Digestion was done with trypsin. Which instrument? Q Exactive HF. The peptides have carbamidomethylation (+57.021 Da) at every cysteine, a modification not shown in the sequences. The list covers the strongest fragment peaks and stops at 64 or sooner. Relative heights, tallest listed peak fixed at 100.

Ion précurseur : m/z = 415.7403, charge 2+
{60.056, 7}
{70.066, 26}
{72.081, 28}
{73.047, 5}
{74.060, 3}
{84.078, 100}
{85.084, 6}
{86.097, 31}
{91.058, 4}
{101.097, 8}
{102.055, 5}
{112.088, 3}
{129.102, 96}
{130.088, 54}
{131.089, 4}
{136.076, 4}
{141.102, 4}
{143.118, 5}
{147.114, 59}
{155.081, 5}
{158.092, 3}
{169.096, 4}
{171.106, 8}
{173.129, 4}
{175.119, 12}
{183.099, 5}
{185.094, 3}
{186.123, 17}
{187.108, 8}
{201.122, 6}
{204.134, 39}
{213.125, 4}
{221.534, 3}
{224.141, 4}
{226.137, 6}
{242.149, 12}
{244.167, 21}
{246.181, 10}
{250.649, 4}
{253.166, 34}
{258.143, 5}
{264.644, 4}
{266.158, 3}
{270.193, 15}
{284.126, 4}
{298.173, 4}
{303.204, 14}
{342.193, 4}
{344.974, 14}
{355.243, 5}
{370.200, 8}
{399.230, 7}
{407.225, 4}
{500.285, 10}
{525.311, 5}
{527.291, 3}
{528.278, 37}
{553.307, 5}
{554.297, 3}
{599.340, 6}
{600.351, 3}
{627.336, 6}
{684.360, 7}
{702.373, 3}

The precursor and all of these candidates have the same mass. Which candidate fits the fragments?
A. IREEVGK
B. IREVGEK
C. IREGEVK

Option A. Matched b and y ions per candidate: 9 for A, 4 for B and 5 for C.

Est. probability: 0.98
Ions assigned:
- y1, 147.11
- y2, 204.13
- y3, 303.20
- b2, 270.19
- b3, 399.23
- b4, 528.28
- b4 2+, 264.64
- b5, 627.34
- b6, 684.36
- y1-H2O, 129.10
- y1-NH3, 130.09
- y2-H2O, 186.12
- y2-NH3, 187.11
- b2-NH3, 253.17
- a4, 500.29
- precursor-NH3 2+, 407.23
- immonium V, 72.08
- immonium L/I, 86.10
- immonium E, 102.06
- immonium R-NH3, 112.09
- y1-NH3 isotope, 131.09